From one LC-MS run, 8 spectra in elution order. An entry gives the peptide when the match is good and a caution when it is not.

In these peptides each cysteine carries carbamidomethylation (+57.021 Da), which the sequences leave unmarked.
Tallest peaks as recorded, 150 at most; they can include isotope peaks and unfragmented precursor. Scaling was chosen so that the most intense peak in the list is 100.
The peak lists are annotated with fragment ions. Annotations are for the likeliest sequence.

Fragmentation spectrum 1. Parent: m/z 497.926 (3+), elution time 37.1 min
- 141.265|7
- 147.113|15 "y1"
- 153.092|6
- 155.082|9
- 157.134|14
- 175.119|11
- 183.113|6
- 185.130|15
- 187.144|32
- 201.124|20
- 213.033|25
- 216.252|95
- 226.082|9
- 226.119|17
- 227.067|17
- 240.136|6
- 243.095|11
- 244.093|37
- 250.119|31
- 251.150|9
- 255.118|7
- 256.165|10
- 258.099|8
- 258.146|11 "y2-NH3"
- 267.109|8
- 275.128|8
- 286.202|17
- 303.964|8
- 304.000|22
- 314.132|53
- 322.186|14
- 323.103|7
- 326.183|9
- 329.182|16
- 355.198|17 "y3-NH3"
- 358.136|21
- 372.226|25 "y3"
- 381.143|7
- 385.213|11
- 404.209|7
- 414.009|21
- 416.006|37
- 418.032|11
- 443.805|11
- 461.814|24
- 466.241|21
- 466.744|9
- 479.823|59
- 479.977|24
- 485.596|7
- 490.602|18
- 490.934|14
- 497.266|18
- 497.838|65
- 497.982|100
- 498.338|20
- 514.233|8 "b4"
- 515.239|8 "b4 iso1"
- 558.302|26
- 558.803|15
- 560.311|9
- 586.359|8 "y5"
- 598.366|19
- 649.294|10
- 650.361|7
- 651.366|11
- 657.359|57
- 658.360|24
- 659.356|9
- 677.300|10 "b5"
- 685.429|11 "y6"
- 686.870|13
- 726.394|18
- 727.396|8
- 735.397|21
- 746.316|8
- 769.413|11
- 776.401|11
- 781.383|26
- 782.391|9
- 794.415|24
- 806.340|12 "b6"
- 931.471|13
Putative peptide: NRENYEVTLPQK at M+1
Confidence: 85%
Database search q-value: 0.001 | Protein: OCIA domain-containing protein 1 (ociad1, Q6NYD7) | Species: Danio rerio | Order not shown by the fragments: N1-N4, T8-L9, P10-Q11

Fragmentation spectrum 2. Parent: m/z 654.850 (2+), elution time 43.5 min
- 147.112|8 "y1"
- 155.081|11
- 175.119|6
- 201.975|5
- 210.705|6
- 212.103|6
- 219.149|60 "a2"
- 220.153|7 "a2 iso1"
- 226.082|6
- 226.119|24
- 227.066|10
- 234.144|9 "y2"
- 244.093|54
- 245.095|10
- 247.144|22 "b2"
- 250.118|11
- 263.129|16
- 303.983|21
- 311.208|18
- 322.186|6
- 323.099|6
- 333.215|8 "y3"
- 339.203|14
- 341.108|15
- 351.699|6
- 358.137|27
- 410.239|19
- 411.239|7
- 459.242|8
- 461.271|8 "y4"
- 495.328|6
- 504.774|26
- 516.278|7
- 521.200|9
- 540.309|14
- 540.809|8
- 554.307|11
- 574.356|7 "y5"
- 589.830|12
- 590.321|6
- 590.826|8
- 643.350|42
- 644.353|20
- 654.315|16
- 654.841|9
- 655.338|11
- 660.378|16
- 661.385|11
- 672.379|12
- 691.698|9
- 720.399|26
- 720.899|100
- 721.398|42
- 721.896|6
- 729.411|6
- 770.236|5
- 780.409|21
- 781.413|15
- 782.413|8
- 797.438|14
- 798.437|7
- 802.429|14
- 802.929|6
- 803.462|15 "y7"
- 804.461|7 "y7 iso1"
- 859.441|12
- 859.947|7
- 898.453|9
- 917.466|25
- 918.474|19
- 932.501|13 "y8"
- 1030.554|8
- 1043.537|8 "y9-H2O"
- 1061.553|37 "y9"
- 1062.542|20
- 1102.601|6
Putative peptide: FVEETQLQVSK at M+1
Confidence: 99%
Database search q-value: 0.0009 | Protein: Uncharacterized protein map1ab isoform X1 (map1ab, A0AC58IY35) | Species: Danio rerio | Order not shown by the fragments: F1-V2, T5-Q6

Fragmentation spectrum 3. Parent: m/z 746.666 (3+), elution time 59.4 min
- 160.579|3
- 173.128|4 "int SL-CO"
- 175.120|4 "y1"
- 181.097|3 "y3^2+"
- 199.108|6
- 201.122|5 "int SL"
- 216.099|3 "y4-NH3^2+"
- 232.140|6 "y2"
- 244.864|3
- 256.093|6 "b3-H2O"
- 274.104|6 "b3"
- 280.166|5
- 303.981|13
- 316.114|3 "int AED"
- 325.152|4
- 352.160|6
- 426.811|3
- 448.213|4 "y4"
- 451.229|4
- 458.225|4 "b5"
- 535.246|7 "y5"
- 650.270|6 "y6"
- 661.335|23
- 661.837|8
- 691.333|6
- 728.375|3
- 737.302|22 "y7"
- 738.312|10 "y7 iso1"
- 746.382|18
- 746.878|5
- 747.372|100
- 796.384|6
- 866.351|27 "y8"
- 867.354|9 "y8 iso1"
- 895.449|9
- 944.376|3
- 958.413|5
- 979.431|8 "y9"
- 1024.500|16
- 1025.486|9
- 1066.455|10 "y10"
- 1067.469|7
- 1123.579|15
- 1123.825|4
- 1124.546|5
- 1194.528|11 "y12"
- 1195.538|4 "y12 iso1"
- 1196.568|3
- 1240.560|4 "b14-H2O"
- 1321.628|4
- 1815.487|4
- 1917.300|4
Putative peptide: DTGLAEDANGVGASLESDSSEGR at M+1
Confidence: 98%
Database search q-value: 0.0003 | Protein: P-type phospholipid transporter (abca4b, F1R045) | Species: Danio rerio | Order not shown by the fragments: D1-G3, L4-A5, E6-V11, G12-A13

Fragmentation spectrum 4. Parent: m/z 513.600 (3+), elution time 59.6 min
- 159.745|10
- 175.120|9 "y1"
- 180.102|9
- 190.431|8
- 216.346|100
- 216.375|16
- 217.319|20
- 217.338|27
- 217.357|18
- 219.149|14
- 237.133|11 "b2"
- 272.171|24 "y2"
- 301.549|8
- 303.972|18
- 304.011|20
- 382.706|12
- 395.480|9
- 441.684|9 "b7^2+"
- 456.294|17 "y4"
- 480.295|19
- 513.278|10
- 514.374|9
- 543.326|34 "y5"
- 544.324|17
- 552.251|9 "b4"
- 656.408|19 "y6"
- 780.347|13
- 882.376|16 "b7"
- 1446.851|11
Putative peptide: VHWEQSDLSAIPR at M+1
Confidence: 99%
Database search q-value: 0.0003 | Protein: T-cell immunomodulatory protein (itfg1, A0AC58G5G6) | Species: Danio rerio | Order not shown by the fragments: V1-H2, W3-E4, Q5-D7, A10-I11

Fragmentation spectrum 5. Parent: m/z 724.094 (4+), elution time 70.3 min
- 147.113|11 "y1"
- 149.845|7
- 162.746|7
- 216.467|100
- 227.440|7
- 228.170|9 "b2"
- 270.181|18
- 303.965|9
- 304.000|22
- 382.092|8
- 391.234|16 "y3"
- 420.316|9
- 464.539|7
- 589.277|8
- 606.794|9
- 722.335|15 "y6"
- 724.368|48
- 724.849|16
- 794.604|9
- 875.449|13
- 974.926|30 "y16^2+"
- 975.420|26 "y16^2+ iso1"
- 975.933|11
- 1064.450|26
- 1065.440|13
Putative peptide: VKPTVFNSAPQEM[+15.9949]HTDPFQSEDPFK at M+1
Confidence: 60%

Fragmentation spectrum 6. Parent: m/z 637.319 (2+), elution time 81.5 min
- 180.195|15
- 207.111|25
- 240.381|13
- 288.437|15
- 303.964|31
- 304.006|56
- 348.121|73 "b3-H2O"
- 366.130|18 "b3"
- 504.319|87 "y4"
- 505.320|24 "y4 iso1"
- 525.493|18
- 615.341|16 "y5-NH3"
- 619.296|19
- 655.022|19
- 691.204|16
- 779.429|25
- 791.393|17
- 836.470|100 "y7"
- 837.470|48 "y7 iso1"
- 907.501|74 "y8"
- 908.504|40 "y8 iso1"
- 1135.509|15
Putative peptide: DSYAGFQPLFK at M+1
Confidence: 90%
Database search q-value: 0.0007 | Protein: Cystathionase (Cystathionine gamma-lyase), like isoform X1 (cthl, A0AC58JR39) | Species: Danio rerio | Order not shown by the fragments: D1-Y3, G5-Q7, P8-K11

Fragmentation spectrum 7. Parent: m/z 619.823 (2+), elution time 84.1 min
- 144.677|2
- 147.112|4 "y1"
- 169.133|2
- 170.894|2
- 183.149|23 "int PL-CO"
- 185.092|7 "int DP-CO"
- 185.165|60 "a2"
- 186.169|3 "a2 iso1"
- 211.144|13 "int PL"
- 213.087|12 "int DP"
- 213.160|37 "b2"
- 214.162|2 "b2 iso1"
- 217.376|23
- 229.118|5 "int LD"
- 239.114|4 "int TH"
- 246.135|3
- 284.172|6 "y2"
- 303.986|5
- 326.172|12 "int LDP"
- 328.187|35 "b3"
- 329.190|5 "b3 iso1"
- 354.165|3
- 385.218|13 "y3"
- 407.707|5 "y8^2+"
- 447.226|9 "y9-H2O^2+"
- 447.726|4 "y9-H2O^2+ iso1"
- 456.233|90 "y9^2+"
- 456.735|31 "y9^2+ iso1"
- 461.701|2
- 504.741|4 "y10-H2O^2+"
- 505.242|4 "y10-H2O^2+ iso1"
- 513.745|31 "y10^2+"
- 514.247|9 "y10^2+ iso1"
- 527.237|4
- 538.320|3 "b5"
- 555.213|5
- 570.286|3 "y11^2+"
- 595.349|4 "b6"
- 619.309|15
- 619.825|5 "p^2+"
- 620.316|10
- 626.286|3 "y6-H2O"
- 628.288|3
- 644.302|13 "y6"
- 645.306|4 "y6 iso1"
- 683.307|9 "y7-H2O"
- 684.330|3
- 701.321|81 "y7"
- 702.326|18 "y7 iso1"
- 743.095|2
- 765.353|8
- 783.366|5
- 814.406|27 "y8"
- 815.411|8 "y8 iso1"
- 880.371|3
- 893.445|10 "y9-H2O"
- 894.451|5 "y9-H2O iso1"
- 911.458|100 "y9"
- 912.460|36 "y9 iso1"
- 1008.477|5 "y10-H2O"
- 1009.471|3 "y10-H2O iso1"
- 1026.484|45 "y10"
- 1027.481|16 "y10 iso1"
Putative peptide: VLDPLGGSDTHK
Confidence: 99%
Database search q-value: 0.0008 | Protein: Synaptic vesicle membrane protein VAT-1 homolog (vat1, Q8JFV8) | Species: Danio rerio | Order not shown by the fragments: G7-D9

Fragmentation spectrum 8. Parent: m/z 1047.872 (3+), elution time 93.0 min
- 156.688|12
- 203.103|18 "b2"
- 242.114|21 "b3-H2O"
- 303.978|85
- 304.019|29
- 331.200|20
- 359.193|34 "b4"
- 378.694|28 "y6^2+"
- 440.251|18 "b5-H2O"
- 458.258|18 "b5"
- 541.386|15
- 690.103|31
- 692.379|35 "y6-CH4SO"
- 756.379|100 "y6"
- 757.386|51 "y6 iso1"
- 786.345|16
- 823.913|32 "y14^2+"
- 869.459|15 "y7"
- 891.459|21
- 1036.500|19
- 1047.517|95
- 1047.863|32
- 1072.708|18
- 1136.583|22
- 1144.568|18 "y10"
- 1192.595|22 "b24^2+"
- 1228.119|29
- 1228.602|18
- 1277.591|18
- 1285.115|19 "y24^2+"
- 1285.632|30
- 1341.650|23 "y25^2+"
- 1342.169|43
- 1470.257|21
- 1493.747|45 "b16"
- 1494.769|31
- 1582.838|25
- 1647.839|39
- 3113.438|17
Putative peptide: TTGVVLDAGDGVTHAVPIYEGFAIPHSIM[+15.9949]R at M+2
Confidence: 60%

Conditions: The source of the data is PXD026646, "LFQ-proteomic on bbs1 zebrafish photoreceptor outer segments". The origin of the sample is Danio rerio. Sample conditions: material: photoreceptor outer segments (retina); genotype: bbs1 knockout; time: adult, 5 months; extract: sucrose gradient enriched outer segments. Protein cleavage by trypsin. Note that the data were acquired on Q Exactive HF with HCD fragmentation.